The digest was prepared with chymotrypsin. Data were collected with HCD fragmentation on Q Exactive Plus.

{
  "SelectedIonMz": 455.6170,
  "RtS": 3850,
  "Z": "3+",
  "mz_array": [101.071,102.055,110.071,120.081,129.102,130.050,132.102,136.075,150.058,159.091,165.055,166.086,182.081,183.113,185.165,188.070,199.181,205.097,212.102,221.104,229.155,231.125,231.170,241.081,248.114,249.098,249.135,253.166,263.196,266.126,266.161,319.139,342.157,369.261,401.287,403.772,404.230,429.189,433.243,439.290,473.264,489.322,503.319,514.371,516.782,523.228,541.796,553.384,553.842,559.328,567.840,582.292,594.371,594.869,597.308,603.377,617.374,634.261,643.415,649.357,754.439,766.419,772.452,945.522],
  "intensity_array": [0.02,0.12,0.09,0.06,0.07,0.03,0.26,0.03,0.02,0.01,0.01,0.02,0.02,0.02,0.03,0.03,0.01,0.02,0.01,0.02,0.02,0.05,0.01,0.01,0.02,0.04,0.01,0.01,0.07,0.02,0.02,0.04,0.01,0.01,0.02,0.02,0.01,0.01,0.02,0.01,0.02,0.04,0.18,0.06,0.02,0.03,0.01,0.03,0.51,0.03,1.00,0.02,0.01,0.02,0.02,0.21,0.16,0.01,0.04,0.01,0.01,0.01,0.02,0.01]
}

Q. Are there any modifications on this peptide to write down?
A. Nope.

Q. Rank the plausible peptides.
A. VIRALPRAQEVL, high, 99%

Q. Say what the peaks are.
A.
101.07 → imm. Q
102.06 → imm. E
132.10 → y1
185.17 → a2
231.17 → y2
369.26 → b3
403.77 → b7++
439.29 → b8++
503.32 → b9++
553.38 → b5
559.33 → b10-NH3++
567.84 → b10++
617.37 → b11++